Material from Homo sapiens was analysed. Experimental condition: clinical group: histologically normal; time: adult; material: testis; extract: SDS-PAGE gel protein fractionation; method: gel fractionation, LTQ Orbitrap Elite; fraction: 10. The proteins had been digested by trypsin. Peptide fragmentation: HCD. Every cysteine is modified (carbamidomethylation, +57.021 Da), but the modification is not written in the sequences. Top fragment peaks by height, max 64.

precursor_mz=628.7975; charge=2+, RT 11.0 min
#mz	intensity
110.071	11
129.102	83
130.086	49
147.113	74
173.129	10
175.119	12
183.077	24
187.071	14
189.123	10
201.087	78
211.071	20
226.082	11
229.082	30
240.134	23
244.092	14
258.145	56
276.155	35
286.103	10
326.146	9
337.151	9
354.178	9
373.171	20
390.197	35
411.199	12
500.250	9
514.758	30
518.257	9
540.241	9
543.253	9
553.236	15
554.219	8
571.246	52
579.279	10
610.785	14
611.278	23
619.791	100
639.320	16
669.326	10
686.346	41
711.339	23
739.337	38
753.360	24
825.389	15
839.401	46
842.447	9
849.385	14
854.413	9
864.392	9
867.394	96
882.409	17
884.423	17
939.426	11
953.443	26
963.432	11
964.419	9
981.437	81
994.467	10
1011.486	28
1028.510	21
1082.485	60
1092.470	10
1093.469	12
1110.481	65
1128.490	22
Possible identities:
- (+42.01)-GEGERPAQNEK (0.99)
Modifications: acetylation on the N-terminus; Chemical formula: C50H81N17O21; Calculated mass: 1255.5793 Da; Intensity explained: 82%; Cleavages seen: 9 of 10; Observed mass: 1255.580 Da; Order taken from the database: P6-A7
Interpreted peaks: {"y1-H2O": 129.102, "y1-NH3": 130.086, "y1": 147.113, "int(EG)": 187.071, "a2": 201.087, "b2-H2O": 211.071, "int(NE-H2O)": 226.082, "b2": 229.082, "int(NE)": 244.092, "y2-H2O": 258.145, "y2": 276.155, "b3": 286.103, "y3-NH3": 373.171, "y3": 390.197, "int(PAQN)": 411.199, "y4-H2O": 500.250, "y9 2+": 514.758, "y4": 518.257, "int(PAQNE)": 540.241, "a5": 543.253, "b5-H2O": 553.236, "b5-NH3": 554.219, "b5": 571.246, "y10 2+": 579.279, "p-H2O 2+": 619.791, "y6-NH3": 669.326, "y6": 686.346, "a7": 711.339, "b7": 739.337, "a8": 839.401, "y7": 842.447, "b8-H2O": 849.385, "b8": 867.394, "a9": 953.443, "b9-H2O": 963.432, "b9-NH3": 964.419, "b9": 981.437, "y9-NH3": 1011.486, "y9": 1028.510, "a10": 1082.485, "b10-H2O": 1092.470, "b10-H2O iso1": 1093.469, "b10": 1110.481}